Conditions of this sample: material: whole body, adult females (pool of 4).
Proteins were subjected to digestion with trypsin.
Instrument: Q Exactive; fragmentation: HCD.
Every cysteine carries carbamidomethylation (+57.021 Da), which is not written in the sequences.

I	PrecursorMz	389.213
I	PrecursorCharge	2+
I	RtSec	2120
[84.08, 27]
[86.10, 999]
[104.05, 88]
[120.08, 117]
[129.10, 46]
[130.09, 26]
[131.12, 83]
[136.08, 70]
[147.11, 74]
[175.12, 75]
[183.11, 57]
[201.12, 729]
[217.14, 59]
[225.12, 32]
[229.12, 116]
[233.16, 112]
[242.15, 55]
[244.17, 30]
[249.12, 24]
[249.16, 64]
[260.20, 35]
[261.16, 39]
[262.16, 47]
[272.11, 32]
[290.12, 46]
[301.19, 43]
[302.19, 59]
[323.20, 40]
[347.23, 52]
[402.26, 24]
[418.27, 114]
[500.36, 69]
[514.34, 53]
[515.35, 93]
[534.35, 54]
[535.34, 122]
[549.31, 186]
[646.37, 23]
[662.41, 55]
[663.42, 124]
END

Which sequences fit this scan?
{"DLMASLK": "98%"}

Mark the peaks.
m/z 84.08: imm(K-NH3)
m/z 86.10: imm(L/I)
m/z 104.05: imm(M)
m/z 129.10: y1-H2O
m/z 130.09: y1-NH3
m/z 147.11: y1
m/z 201.12: a2
m/z 229.12: b2
m/z 260.20: y2
m/z 272.11: int(MAS-H2O)
m/z 290.12: int(MAS)
m/z 347.23: y3
m/z 418.27: y4
m/z 549.31: y5

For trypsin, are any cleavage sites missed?
None present.

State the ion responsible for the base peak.
m/z 86.10 represents imm(L/I), namely the immonium ion of leucine or isoleucine.

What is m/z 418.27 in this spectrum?
The ion y4 gives the peak at m/z 418.27; it corresponds to the last 4 residues (ASLK), charge 1+.

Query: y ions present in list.
y1, y2, y3, y4 and y5.